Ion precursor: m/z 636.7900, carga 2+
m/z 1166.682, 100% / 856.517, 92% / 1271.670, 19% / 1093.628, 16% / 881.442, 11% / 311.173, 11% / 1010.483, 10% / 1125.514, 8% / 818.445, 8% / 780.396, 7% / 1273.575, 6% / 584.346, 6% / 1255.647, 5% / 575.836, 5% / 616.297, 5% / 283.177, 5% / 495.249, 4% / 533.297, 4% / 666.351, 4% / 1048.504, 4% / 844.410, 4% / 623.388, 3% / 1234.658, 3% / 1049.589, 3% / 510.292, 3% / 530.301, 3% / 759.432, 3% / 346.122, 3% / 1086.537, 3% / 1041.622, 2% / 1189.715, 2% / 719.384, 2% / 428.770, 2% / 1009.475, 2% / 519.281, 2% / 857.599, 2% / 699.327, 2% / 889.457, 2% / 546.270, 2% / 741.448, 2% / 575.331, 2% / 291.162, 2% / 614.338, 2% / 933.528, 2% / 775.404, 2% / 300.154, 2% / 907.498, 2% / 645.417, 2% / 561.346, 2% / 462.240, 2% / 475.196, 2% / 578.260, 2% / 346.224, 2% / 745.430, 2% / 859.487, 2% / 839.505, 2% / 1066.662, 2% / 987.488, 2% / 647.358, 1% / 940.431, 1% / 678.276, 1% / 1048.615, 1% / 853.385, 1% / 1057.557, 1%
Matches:
#1 FDETNFIDGSK	fairly high, 90%
PTMs: none; Calculated monoisotopic mass: 1271.5670 Da; Backbone bonds with an ion: 6 of 10; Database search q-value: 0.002; Precursor neutral mass: 1271.565 Da
Identified fragments:
m/z 1166.682, 100% "?" / 856.517, 92% "?" / 1271.670, 19% "?" / 1093.628, 16% "?" / 881.442, 11% "y8" / 311.173, 11% "?" / 1010.483, 10% "y9" / 1125.514, 8% "y10" / 818.445, 8% "?" / 780.396, 7% "y7" / 1273.575, 6% "?" / 584.346, 6% "?" / 1255.647, 5% "?" / 575.836, 5% "?" / 616.297, 5% "?" / 283.177, 5% "?" / 495.249, 4% "?" / 533.297, 4% "?" / 666.351, 4% "y6" / 1048.504, 4% "?" / 844.410, 4% "?" / 623.388, 3% "?" / 1234.658, 3% "?" / 1049.589, 3% "?" / 510.292, 3% "?" / 530.301, 3% "?" / 759.432, 3% "?" / 346.122, 3% "?" / 1086.537, 3% "?" / 1041.622, 2% "?" / 1189.715, 2% "?" / 719.384, 2% "?" / 428.770, 2% "?" / 1009.475, 2% "?" / 519.281, 2% "y5" / 857.599, 2% "?" / 699.327, 2% "?" / 889.457, 2% "?" / 546.270, 2% "?" / 741.448, 2% "?" / 575.331, 2% "?" / 291.162, 2% "?" / 614.338, 2% "?" / 933.528, 2% "?" / 775.404, 2% "?" / 300.154, 2% "?" / 907.498, 2% "?" / 645.417, 2% "?" / 561.346, 2% "?" / 462.240, 2% "?" / 475.196, 2% "?" / 578.260, 2% "?" / 346.224, 2% "?" / 745.430, 2% "?" / 859.487, 2% "?" / 839.505, 2% "?" / 1066.662, 2% "?" / 987.488, 2% "?" / 647.358, 1% "?" / 940.431, 1% "?" / 678.276, 1% "?" / 1048.615, 1% "?" / 853.385, 1% "?" / 1057.557, 1% "?"

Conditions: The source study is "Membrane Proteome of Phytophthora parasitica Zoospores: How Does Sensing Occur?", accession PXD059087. Material from Phytophthora nicotianae was analysed. Experimental condition: material: zoospore flagella membrane fraction; time: zoospore stage; medium: V8 liquid medium, then 2% water agar for 7 days, zoospores released in water; extract: membrane-enriched (Mem-PER), SDS-PAGE gel band in-gel tryptic digest. Digestion was done with trypsin. Instrument | timsTOF Pro.